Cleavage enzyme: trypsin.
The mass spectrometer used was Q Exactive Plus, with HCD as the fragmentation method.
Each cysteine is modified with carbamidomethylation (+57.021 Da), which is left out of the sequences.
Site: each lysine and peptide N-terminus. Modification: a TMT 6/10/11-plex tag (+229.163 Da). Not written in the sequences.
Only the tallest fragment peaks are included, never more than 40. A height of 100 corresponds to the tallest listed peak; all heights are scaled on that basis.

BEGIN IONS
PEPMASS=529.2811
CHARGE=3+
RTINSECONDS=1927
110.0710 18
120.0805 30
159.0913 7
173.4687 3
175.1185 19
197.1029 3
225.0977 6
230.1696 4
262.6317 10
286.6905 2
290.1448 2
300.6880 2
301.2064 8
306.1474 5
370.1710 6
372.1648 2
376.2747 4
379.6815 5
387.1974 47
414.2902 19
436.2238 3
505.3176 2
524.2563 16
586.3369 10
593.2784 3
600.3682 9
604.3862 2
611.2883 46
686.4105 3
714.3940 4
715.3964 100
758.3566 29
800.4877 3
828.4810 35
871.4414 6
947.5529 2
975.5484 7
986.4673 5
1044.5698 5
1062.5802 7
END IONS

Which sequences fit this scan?
ALWDLFSHPDR
P(correct): 99%
Other possibilities: none found

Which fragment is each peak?
b4 = 715.3964, y3 = 387.1974, y5 = 611.2883, b5 = 828.4810, imm(F) = 120.0805, y6 = 758.3566, y1 = 175.1185, b2 = 414.2902, imm(H) = 110.0710, y4 = 524.2563, y4^2 = 262.6317, b3 = 600.3682, b1 = 301.2064, b7 = 1062.5802, b6 = 975.5484, imm(W) = 159.0913, y3-17 = 370.1710, y7 = 871.4414, internal SH = 225.0977, y5^2 = 306.1474, y8 = 986.4673, b7-18 = 1044.5698, y6^2 = 379.6815, whole tag = 230.1696, y5-18 = 593.2784, internal SH-28 = 197.1029, y7^2 = 436.2238, a5 = 800.4877, a6 = 947.5529, y2 = 290.1448, internal FSH = 372.1648

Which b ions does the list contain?
b1, b2, b3, b4, b5, b6 and b7.